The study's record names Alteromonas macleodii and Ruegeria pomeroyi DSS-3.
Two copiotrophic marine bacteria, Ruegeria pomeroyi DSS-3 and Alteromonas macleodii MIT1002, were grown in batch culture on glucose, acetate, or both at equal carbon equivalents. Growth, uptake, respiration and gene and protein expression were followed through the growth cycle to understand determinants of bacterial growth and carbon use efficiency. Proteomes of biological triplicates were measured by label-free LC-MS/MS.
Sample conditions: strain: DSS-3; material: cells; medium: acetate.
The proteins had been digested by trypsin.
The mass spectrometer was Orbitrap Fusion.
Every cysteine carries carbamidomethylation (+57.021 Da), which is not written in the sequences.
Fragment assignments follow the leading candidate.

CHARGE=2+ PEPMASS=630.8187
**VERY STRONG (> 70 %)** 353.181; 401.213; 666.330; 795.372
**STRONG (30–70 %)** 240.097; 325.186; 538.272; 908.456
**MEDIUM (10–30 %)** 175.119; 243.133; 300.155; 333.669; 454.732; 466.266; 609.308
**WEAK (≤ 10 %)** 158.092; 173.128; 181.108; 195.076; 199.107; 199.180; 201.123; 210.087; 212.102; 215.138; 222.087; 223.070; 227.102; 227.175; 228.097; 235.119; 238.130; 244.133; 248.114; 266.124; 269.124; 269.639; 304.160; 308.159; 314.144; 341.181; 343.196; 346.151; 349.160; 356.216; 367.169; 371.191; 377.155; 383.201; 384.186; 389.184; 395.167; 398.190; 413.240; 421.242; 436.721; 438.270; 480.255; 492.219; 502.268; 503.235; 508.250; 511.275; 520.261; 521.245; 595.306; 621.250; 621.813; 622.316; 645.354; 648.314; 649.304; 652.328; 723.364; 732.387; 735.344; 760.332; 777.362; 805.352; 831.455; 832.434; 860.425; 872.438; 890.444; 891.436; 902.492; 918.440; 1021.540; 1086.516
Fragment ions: y1-NH3 (158.092), y1 (175.119), internal-PE-CO (199.107), internal-IL-CO (199.180), a2 (212.102), internal-LE-CO (215.138), b2-H2O (222.087), b2-NH3 (223.070), internal-PE (227.102), internal-IL (227.175), internal-HP (235.119), b2 (240.097), internal-LE (243.133), internal-GAH (266.124), internal-LEG (300.155), y2 (304.160), a3 (325.186), y6(2+) (333.669), b3 (353.181), internal-ILE (356.216), internal-LEGA (371.191), y3-H2O (383.201), y3-NH3 (384.186), y7-H2O(2+) (389.184), internal-EGAH (395.167), y7(2+) (398.190), y3 (401.213), internal-ILEG (413.240), a4 (438.270), y8(2+) (454.732), b4 (466.266), y9-H2O(2+) (502.268), y9(2+) (511.275), y4-H2O (520.261), y4-NH3 (521.245), y4 (538.272), b5 (595.306), y5 (609.308), parent-H2O(2+) (621.813), parent-H2O(2+)+i (622.316), y6-H2O (648.314), y6-NH3 (649.304), b6 (652.328), y6 (666.330), b7 (723.364), y7-H2O (777.362), y7 (795.372), a8 (832.434), b8 (860.425), y8-H2O (890.444), y8-NH3 (891.436), y8 (908.456), y9 (1021.540), b10 (1086.516)
Best candidate: (-17.03)-QQILEGAHPER
Confidence: near certain
Backbone bonds with an ion: 9 of 10; From protein: Large ribosomal subunit protein uL13 (rplM, Q5LSS5); Protein positions: 89-99; Observed mass: 1259.623 Da; Stretches of unproven order: Q1-Q2